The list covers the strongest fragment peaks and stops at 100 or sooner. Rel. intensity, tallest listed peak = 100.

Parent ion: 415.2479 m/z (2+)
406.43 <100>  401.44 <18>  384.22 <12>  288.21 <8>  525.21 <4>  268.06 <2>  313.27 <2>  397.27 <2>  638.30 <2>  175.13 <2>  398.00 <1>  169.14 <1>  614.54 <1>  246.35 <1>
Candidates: {"QSNVILR": "high, 98%"}
Modified residues: none
Chemical formula: C35H64N12O11
Mass error: -0.6 ppm
Bond coverage: 3 of 6
Identified fragments: {"y1": 175.13, "y2": 288.21, "y3-NH3": 384.22, "y3": 401.44, "p-H2O²⁺": 406.43, "b5-NH3": 525.21}

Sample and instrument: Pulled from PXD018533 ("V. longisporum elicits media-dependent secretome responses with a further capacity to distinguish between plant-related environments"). The sample was taken from Verticillium longisporum. Recorded for this sample: strain: Vl43; material: culture supernatant (exoproteome); medium: simulated xylem medium; time: 4 days in test medium after 4 days pre-culture. For digestion, trypsin was used. Instrument used: LTQ Orbitrap Velos. Fragmentation used: CID. Expect fragment mass errors of up to 0.5 m/z.